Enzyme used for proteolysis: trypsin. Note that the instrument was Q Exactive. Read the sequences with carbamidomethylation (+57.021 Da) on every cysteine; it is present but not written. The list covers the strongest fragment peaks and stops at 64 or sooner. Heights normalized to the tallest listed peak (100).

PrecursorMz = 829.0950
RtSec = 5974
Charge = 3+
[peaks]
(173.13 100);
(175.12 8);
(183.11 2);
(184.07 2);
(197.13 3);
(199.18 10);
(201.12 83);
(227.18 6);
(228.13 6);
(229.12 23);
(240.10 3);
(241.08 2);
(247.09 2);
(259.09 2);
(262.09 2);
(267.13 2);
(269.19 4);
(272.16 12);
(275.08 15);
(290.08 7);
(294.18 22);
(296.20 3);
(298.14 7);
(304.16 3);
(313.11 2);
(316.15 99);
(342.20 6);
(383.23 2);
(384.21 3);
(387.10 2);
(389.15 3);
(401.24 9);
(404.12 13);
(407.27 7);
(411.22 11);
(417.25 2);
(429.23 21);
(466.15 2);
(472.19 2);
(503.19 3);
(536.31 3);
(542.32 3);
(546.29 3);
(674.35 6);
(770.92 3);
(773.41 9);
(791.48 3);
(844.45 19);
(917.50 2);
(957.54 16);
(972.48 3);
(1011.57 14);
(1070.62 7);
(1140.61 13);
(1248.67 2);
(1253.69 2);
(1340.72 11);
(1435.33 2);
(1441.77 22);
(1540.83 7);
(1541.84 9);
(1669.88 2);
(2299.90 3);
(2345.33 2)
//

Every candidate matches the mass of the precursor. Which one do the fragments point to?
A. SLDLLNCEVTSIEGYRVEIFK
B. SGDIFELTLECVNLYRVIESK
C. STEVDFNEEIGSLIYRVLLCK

Select A (SLDLLNCEVTSIEGYRVEIFK). Matched ions (b and y): 17 for A, 0 for B and 0 for C.

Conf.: 99%
Annotation: 173.13 is a(2), 183.11 is b(2)-H2O, 199.18 is LL-CO internal, 201.12 is b(2), 227.18 is LL internal, 228.13 is LN internal, 229.12 is LD internal, 247.09 is NC-CO internal, 262.09 is CE-CO internal, 275.08 is NC internal, 290.08 is CE internal, 294.18 is y(2), 298.14 is b(3)-H2O, 316.15 is b(3), 342.20 is LDL internal, 389.15 is CEV internal, 401.24 is a(4), 404.12 is NCE internal, 407.27 is y(3), 411.22 is b(4)-H2O, 429.23 is b(4), 503.19 is NCEV internal, 536.31 is y(4), 542.32 is b(5), 770.92 is y(13)^2, 791.48 is y(6), 972.48 is y(16)^2, 1011.57 is y(8), 1140.61 is y(9), 1253.69 is y(10), 1340.72 is y(11), 1441.77 is y(12), 1540.83 is y(13), 1541.84 is y(13) isotope, 1669.88 is y(14)
Another precursor seems to contribute: SIALTM[+15.9949]EGPLEEQLLAVQELER, charge 3, m/z 829.10; its peaks: 175.12 is y(1), 272.16 is b(3), 304.16 is y(2), 417.25 is y(3), 546.29 is y(4), 674.35 is y(5), 773.41 is y(6), 844.45 is y(7), 957.54 is y(8), 1070.62 is y(9)